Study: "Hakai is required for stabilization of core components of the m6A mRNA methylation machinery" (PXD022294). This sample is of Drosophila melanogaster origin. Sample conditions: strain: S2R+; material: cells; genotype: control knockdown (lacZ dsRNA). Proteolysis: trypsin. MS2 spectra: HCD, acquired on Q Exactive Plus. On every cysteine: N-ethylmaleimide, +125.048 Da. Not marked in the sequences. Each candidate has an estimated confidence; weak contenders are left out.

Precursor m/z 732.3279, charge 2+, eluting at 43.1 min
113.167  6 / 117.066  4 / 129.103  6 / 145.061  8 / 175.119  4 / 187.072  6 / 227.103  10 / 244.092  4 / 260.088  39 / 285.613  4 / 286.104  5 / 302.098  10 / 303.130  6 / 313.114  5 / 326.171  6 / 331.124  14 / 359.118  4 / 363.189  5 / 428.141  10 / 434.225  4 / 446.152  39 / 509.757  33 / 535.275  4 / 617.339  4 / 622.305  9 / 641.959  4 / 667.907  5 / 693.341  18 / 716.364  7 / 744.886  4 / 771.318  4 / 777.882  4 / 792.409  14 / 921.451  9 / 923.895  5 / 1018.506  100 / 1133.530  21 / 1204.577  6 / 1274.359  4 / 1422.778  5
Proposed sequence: SGDADPEVASTASEK, probability 99%
Molecular formula: C58H94N16O28
Intensity explained: 87%
Bond coverage: 11 of 14
Precursor neutral mass: 1462.641 Da
Matched peaks: y3 363.189 | y4 434.225 | y5 535.275 | y6 622.305 | y7 693.341 | y8 792.409 | y9 921.451 | y10 1018.506 | y10(2+) 509.757 | y11 1133.530 | y12 1204.577 | b2 145.061 | b3 260.088 | b4 331.124 | b5 446.152 | b8 771.318 | y1-H2O 129.103 | b4-H2O 313.114 | b5-H2O 428.141 | a2 117.066 | a4 303.130 | int. DA 187.072 | int. PE 227.103 | int. GDA 244.092 | int. DAD 302.098 | int. PEV 326.171 | int. GDAD 359.118